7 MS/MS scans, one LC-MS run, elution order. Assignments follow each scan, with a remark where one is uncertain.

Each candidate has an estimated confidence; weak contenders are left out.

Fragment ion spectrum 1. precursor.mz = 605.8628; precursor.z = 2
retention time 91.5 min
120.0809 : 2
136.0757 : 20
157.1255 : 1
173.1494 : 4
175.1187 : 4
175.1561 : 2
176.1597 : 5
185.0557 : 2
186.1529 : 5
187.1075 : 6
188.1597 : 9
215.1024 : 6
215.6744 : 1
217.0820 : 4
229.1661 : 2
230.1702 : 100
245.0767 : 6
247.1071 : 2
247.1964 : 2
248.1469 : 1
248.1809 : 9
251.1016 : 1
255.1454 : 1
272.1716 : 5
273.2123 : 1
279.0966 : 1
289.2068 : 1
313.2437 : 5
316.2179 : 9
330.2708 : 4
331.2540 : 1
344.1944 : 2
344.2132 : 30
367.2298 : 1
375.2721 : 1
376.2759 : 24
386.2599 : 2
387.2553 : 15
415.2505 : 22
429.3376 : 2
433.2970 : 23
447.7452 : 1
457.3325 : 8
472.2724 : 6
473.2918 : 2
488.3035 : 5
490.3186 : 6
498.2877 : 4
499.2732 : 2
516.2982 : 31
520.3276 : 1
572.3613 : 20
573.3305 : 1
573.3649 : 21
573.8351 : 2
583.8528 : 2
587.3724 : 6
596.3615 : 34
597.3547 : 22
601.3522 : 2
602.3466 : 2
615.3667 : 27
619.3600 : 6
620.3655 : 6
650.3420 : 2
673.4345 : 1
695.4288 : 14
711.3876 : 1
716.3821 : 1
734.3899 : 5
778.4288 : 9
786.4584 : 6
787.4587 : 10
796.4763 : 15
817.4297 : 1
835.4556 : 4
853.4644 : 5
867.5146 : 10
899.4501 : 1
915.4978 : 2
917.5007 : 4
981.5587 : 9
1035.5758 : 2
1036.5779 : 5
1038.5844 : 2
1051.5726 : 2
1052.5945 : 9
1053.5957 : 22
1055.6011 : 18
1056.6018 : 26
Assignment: [+229.1629]-NATVYGK[+229.1629]
Match probability: 0.99
Chemical formula: C49[13C]8H93N11[15N]2O15 | Calculated monoisotopic mass: 1209.7123 Da | Share of listed intensity explained: 57% | Species: Homo sapiens | Neutral mass: 1209.711 Da
Peak annotations: 376.2759 y1, 433.2970 y2, 596.3615 y3, 695.4288 y4, 796.4763 y5, 867.5146 y6, 344.2132 b1, 415.2505 b2, 516.2982 b3, 615.3667 b4, 778.4288 b5, 835.4556 b6, 498.2877 b3-H2O, 499.2732 b3-NH3, 316.2179 a1, 387.2553 a2, 488.3035 a3, 587.3724 a4, 597.3547 prec-NH3^2, 136.0757 Y immonium, 230.1702 cleaved tag

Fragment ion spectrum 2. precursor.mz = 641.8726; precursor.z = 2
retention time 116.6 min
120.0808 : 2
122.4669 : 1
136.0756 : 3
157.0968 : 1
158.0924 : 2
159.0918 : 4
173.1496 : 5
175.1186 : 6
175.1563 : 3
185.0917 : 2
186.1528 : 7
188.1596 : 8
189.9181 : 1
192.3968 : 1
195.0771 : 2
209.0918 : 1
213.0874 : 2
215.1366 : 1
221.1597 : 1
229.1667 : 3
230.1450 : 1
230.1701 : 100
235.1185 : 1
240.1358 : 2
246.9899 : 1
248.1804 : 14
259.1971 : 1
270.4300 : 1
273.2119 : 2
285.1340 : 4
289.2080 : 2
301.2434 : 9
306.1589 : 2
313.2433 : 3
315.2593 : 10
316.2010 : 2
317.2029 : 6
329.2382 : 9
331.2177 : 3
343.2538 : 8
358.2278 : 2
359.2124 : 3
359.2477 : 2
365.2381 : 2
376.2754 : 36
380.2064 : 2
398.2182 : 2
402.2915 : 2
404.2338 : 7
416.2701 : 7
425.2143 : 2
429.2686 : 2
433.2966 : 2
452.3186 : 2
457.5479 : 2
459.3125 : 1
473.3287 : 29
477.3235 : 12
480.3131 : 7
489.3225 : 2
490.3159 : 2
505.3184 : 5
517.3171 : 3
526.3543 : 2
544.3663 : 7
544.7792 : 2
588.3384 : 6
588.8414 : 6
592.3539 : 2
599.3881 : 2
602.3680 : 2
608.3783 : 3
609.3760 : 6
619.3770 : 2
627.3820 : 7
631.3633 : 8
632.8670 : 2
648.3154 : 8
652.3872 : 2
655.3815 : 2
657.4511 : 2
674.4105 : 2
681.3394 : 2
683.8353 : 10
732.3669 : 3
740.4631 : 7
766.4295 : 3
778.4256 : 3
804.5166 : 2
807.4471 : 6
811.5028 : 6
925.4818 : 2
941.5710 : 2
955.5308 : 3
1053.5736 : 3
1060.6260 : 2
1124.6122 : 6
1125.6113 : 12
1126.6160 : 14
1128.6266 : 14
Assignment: [+229.1629]-SSLNFEK[+229.1629]
Match probability: 0.99
Chemical formula: C52[13C]8H97N11[15N]2O17 | Calculated monoisotopic mass: 1281.7334 Da | Share of listed intensity explained: 34% | Species: Homo sapiens | Neutral mass: 1281.731 Da
Peak annotations: 376.2754 y1, 505.3184 y2, 652.3872 y3, 766.4295 y4, 317.2029 b1, 404.2338 b2, 517.3171 b3, 631.3633 b4, 778.4256 b5, 359.2477 y1-NH3, 289.2080 a1, 489.3225 a3, 632.8670 prec-H2O^2, 120.0808 F immonium, 230.1701 cleaved tag

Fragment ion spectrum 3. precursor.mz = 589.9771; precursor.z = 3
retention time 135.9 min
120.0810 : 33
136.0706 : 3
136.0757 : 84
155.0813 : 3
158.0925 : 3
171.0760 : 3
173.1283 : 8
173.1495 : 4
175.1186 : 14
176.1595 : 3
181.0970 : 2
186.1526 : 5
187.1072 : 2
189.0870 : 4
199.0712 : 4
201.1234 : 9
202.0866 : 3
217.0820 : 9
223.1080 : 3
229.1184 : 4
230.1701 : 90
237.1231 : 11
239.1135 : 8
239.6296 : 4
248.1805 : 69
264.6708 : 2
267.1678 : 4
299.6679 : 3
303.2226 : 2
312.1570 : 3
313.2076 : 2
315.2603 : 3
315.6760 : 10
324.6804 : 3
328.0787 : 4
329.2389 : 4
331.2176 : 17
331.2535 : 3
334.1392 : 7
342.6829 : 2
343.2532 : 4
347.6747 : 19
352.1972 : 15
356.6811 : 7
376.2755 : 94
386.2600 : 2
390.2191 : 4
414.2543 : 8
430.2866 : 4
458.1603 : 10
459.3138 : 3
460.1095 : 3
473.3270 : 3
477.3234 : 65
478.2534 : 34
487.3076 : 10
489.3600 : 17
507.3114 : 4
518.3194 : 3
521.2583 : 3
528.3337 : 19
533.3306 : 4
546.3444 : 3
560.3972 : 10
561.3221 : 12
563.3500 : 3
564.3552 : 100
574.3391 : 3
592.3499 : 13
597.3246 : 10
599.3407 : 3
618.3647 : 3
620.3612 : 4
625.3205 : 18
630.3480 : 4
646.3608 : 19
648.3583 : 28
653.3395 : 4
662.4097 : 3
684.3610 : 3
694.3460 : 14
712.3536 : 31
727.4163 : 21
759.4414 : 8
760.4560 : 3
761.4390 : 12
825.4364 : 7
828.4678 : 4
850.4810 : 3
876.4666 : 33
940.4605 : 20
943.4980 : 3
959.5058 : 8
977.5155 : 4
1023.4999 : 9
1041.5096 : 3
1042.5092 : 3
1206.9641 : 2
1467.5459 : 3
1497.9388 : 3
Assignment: [+229.1629]-TM[+15.9949]FSLDTYSTK[+229.1629]
Match probability: 0.99
Chemical formula: C73[13C]8H128N14[15N]2O25S | Calculated monoisotopic mass: 1766.9166 Da | Share of listed intensity explained: 66% | Species: Homo sapiens | Neutral mass: 1766.909 Da
Peak annotations: 376.2755 y1, 477.3234 y2, 564.3552 y3, 727.4163 y4, 828.4678 y5, 943.4980 y6, 331.2176 b1, 478.2534 b2, 625.3205 b3, 712.3536 b4, 825.4364 b5, 940.4605 b6, 1041.5096 b7, 459.3138 y2-H2O, 546.3444 y3-H2O, 414.2543 b2-CH4SO, 561.3221 b3-CH4SO, 648.3583 b4-CH4SO, 694.3460 b4-H2O, 761.4390 b5-CH4SO, 876.4666 b6-CH4SO, 977.5155 b7-CH4SO, 1023.4999 b7-H2O, 303.2226 a1, 597.3246 a3, 684.3610 a4, 171.0760 internal ST-H2O, 173.1283 internal SL-CO, 189.0870 internal ST, 199.0712 internal DT-H2O, 201.1234 internal SL, 217.0820 internal DT, 229.1184 internal LD, 120.0810 F immonium, 136.0757 Y immonium, 230.1701 cleaved tag, 1042.5092 b7 M+1

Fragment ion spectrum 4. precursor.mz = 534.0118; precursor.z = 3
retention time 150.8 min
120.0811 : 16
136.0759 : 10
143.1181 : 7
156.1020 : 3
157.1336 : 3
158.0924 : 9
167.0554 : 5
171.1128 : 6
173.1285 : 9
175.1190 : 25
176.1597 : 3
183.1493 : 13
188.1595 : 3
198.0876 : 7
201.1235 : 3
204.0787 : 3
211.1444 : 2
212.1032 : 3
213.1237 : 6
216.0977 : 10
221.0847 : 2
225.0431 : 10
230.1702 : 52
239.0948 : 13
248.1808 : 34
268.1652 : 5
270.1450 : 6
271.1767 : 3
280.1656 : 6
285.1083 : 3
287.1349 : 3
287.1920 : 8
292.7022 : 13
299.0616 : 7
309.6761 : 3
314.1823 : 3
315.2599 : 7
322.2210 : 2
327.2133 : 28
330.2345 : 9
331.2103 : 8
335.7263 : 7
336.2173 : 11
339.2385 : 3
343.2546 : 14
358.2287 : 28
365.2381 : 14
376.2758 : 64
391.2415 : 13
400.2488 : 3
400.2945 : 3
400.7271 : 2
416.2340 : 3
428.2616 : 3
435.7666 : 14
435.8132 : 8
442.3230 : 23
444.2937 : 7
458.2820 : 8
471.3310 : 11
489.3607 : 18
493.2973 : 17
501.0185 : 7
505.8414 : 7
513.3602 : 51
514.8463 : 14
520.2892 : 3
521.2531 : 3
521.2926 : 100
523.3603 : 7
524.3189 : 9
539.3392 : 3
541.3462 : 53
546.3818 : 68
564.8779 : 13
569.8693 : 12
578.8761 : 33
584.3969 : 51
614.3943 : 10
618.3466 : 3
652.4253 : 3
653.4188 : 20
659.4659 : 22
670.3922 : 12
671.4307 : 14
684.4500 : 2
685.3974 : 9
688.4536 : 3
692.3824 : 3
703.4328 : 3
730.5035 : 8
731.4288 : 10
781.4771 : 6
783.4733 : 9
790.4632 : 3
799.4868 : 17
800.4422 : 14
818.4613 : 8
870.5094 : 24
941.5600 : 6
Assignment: unknown
Neutral mass: 1599.014 Da

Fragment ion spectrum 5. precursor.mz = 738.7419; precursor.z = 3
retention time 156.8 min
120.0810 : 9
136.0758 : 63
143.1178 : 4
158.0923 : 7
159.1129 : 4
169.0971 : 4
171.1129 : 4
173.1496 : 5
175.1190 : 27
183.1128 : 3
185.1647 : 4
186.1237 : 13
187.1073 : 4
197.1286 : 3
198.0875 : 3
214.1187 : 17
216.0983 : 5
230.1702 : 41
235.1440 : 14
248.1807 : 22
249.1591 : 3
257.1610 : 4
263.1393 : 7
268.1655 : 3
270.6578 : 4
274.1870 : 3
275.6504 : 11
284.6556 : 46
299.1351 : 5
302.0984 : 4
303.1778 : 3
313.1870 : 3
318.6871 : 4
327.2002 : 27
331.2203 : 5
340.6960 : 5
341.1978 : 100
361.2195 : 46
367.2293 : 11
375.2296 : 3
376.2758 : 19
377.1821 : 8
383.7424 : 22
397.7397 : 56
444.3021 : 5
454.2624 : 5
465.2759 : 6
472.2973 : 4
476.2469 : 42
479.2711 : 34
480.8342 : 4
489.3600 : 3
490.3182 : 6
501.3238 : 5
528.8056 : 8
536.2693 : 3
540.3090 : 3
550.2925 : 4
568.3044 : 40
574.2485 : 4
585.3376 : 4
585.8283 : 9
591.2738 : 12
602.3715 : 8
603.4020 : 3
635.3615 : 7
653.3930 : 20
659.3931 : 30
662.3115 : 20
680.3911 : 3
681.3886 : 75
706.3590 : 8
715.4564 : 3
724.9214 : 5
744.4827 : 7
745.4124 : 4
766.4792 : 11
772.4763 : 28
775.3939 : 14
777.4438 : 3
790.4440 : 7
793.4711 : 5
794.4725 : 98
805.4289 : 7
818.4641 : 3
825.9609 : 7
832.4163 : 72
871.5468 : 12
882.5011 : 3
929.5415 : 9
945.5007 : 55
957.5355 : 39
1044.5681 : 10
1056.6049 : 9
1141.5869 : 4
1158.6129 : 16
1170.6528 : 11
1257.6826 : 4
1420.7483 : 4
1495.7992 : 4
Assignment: [+229.1629]-HSNLLYVNVIGLADDSVR
Match probability: 0.99
Chemical formula: C95[13C]4H161N26[15N]O30 | Calculated monoisotopic mass: 2213.2007 Da | Share of listed intensity explained: 79% | Species: Homo sapiens | Neutral mass: 2213.204 Da
Peak annotations: 175.1190 y1, 274.1870 y2, 361.2195 y3, 476.2469 y4, 591.2738 y5, 662.3115 y6, 775.3939 y7, 832.4163 y8, 945.5007 y9, 1044.5681 y10, 1158.6129 y11, 1257.6826 y12, 1420.7483 y13, 367.2293 b1, 454.2624 b2, 568.3044 b3, 284.6556 b3^2, 681.3886 b4, 341.1978 b4^2, 794.4725 b5, 397.7397 b5^2, 957.5355 b6, 479.2711 b6^2, 1056.6049 b7, 528.8056 b7^2, 1170.6528 b8, 585.8283 b8^2, 635.3615 b9^2, 158.0923 y1-NH3, 257.1610 y2-NH3, 574.2485 y5-NH3, 1141.5869 y11-NH3, 550.2925 b3-H2O, 275.6504 b3-H2O^2, 777.4438 b5-NH3, 540.3090 a3, 653.3930 a4, 766.4792 a5, 929.5415 a6, 143.1178 internal IG-CO, 159.1129 internal SV-CO, 169.0971 internal SV-H2O, 171.1129 internal IG, 186.1237 internal VN-CO, 187.1073 internal SV, 214.1187 internal VN, 235.1440 internal YV-CO, 263.1393 internal YV, 302.0984 internal ADD, 313.1870 internal VNV, 327.2002 internal NVI, 377.1821 internal YVN, 136.0758 Y immonium, 230.1702 cleaved tag

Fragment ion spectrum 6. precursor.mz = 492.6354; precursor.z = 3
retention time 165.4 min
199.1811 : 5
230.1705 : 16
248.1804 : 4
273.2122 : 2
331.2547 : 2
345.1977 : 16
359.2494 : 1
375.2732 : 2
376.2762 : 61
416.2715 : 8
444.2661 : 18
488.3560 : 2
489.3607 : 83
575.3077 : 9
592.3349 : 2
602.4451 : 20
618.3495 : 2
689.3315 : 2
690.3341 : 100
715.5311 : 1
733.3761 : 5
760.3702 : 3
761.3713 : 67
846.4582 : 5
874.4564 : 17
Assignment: [+229.1629]-DVMDALILK[+229.1629]
Match probability: 0.99
Chemical formula: C61[13C]8H120N12[15N]2O18S | Calculated monoisotopic mass: 1474.8835 Da | Share of listed intensity explained: 94% | Species: Homo sapiens | Neutral mass: 1474.884 Da
Peak annotations: 376.2762 y1, 489.3607 y2, 602.4451 y3, 715.5311 y4, 345.1977 b1, 444.2661 b2, 575.3077 b3, 690.3341 b4, 761.3713 b5, 874.4564 b6, 359.2494 y1-NH3, 416.2715 a2, 733.3761 a5, 846.4582 a6, 230.1705 cleaved tag

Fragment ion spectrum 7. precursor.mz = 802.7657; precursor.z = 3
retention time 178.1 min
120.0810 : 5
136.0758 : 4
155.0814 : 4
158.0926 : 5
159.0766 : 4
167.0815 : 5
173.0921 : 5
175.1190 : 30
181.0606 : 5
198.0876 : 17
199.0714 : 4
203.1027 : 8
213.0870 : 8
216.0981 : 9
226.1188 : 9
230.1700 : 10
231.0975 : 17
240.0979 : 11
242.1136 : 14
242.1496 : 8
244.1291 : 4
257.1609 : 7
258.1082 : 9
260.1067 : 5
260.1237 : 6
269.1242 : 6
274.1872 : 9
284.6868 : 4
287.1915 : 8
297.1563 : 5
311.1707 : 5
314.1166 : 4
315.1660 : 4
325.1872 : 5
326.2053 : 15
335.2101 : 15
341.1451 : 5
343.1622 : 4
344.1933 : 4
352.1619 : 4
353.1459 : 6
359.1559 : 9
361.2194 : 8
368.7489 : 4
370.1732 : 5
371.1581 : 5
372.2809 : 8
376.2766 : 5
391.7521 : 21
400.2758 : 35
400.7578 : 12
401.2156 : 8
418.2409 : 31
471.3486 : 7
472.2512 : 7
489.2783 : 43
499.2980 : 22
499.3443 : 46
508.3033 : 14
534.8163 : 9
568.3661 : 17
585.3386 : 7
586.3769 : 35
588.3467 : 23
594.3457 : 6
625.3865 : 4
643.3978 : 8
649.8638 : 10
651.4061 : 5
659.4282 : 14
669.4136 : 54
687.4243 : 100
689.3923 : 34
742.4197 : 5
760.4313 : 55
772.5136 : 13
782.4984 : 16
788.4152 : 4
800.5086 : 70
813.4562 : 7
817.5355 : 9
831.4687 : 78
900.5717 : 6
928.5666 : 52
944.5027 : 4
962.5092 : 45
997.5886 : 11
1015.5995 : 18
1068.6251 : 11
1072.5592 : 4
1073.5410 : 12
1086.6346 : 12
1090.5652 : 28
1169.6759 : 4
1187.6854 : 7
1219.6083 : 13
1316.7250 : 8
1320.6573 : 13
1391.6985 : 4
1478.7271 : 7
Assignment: [+229.1629]-GLVSTLQSATEQMAATVAGSVR
Match probability: 0.99
Chemical formula: C98[13C]4H177N28[15N]O35S | Calculated monoisotopic mass: 2405.2787 Da | Share of listed intensity explained: 83% | Species: Homo sapiens | Neutral mass: 2405.275 Da
Peak annotations: 175.1190 y1, 274.1872 y2, 361.2194 y3, 418.2409 y4, 489.2783 y5, 588.3467 y6, 689.3923 y7, 760.4313 y8, 831.4687 y9, 962.5092 y10, 1090.5652 y11, 1219.6083 y12, 1320.6573 y13, 1391.6985 y14, 1478.7271 y15, 287.1915 b1, 400.2758 b2, 499.3443 b3, 586.3769 b4, 687.4243 b5, 800.5086 b6, 928.5666 b7, 1015.5995 b8, 1086.6346 b9, 1187.6854 b10, 1316.7250 b11, 158.0926 y1-NH3, 257.1609 y2-NH3, 344.1933 y3-NH3, 401.2156 y4-NH3, 472.2512 y5-NH3, 742.4197 y8-H2O, 813.4562 y9-H2O, 944.5027 y10-H2O, 1072.5592 y11-H2O, 1073.5410 y11-NH3, 568.3661 b4-H2O, 669.4136 b5-H2O, 782.4984 b6-H2O, 997.5886 b8-H2O, 1068.6251 b9-H2O, 1169.6759 b10-H2O, 372.2809 a2, 471.3486 a3, 659.4282 a5, 772.5136 a6, 900.5717 a7, 155.0814 internal AT-H2O, 159.0766 internal SA, 173.0921 internal AT, 198.0876 internal QS-H2O, 203.1027 internal TE-CO, 213.0870 internal TE-H2O, 216.0981 internal QS, 226.1188 internal AAT-H2O, 231.0975 internal TE, 240.0979 internal EQ-H2O, 242.1136 internal SAT-H2O, 242.1496 internal LQ, 244.1291 internal AAT, 258.1082 internal EQ, 260.1067 internal QM, 260.1237 internal SAT, 315.1660 internal VAGS, 341.1451 internal TEQ-H2O, 359.1559 internal TEQ, 230.1700 cleaved tag

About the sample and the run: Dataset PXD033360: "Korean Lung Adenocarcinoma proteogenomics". This sample is of Homo sapiens origin. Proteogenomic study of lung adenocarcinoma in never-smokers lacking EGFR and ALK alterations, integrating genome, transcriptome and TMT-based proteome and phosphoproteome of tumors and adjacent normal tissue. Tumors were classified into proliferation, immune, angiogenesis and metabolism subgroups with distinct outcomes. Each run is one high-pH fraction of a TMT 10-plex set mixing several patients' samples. Digestion of the proteins employed trypsin. The instrument was Q Exactive, and the fragmentation method was HCD.